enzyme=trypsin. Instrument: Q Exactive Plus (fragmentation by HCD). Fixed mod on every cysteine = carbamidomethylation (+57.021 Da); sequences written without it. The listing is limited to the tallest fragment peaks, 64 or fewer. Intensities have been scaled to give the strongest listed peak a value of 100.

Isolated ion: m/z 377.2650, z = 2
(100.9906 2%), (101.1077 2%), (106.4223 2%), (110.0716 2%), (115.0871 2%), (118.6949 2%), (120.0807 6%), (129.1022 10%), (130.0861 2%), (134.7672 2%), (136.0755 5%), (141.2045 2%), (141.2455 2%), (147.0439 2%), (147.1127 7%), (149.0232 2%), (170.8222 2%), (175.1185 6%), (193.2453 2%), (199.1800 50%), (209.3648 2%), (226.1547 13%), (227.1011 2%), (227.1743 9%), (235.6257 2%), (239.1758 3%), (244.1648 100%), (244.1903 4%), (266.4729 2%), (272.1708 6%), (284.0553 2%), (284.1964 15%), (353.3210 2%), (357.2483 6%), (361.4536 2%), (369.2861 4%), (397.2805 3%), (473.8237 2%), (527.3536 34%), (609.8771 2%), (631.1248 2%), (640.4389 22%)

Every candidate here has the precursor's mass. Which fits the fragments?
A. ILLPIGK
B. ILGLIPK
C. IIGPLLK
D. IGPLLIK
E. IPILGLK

B = ILGLIPK. Matched b and y ions: 4 for A, 8 for B, 5 for C, 2 for D and 2 for E.

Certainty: 0.99
Ions assigned:
147.1127	y1 +K
244.1648	y2 +P
357.2483	y3 +I
527.3536	y5 +GL
640.4389	y6 +L
227.1743	b2 +IL
284.1964	b3 +G
397.2805	b4 +L
129.1022	y1-18
130.0861	y1-17
226.1547	y2-18
199.1800	a2
369.2861	a4
101.1077	imm K